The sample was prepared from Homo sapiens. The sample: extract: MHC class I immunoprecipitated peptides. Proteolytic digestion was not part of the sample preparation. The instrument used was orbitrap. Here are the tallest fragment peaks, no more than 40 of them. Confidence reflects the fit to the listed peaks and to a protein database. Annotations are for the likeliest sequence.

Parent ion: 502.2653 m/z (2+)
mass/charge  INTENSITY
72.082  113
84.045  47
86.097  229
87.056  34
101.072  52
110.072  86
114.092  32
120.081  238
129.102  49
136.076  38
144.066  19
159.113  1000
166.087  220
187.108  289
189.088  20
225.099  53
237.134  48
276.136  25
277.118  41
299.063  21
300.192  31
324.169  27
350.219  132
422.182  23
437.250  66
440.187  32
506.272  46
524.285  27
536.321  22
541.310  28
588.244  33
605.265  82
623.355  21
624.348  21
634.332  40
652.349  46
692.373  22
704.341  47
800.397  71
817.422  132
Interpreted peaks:
mz,ion
166.087,y1 +F
605.265,y5
704.341,y6 +V
817.422,y7 +I
187.108,b2 +SV
300.192,b3 +I
536.321,b5 +VH
623.355,b6 +S
276.136,y2-H2O
277.118,y2-NH3
588.244,y5-NH3
800.397,y7-NH3
692.373,b7-H2O
159.113,a2
225.099,int HS
237.134,int VH
324.169,int VHS
350.219,int IVH
437.250,int IVHS
440.187,int HSSQ
72.082,imm(V)
84.045,imm(Q-NH3)
86.097,imm(L/I)
101.072,imm(Q)
110.072,imm(H)
120.081,imm(F)
Peptide: SVIVHSSQF
P(correct): 99%
Alternative assignments: none
PTMs: none
Elemental formula: C45H70N12O14
Theoretical neutral mass: 1002.5134 Da
Precursor error: +2.6 ppm
Explained intensity: 88%
Backbone bonds with an ion: 6 of 8
Protein: Zinc finger and BTB domain-containing protein 38 (ZBTB38, Q8NAP3)
Species: Homo sapiens